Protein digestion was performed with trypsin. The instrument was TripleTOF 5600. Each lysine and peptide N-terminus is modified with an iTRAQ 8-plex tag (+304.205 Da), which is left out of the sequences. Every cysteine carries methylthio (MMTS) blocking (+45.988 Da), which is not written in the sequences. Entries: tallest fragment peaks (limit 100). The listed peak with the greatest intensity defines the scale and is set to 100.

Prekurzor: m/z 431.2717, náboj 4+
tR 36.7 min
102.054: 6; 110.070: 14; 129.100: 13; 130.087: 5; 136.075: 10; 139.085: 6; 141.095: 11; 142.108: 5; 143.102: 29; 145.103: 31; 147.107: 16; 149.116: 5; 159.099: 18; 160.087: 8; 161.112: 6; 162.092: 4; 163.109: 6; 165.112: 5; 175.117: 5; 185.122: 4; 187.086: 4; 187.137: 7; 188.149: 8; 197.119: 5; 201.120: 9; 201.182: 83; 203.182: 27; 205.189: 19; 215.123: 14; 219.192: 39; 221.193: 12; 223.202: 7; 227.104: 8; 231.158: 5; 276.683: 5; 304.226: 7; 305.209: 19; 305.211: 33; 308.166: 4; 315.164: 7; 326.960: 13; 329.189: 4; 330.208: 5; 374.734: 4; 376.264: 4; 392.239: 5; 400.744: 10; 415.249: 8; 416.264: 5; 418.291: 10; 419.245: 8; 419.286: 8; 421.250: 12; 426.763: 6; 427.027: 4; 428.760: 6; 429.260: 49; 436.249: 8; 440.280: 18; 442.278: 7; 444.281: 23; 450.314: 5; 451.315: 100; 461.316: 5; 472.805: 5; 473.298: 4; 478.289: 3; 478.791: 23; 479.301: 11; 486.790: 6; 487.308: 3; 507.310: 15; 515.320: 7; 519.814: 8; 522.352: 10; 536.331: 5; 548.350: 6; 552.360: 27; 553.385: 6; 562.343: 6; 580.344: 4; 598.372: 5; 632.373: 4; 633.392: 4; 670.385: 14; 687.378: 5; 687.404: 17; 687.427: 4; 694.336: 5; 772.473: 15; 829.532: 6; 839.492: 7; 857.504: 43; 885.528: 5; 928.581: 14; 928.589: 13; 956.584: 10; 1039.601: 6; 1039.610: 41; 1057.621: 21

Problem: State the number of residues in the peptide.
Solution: 10 residues in total.

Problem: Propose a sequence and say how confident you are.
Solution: RPELGVTLTK (99%)

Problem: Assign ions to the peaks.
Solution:
451.315,y1
429.260,b5^2
857.504,b5
1039.610,b7-18
305.211,cleaved tag
552.360,y2
478.791,b6^2
1057.621,b7
687.404,b3
928.581,a6
670.385,b3-17
400.744,b4^2
956.584,b6
415.249,internal-VTLT
839.492,b5-18
102.054,E immonium
426.763,p-18^4
392.239,b4-17^2
231.158,b1^2
276.683,y2^2
461.316,b1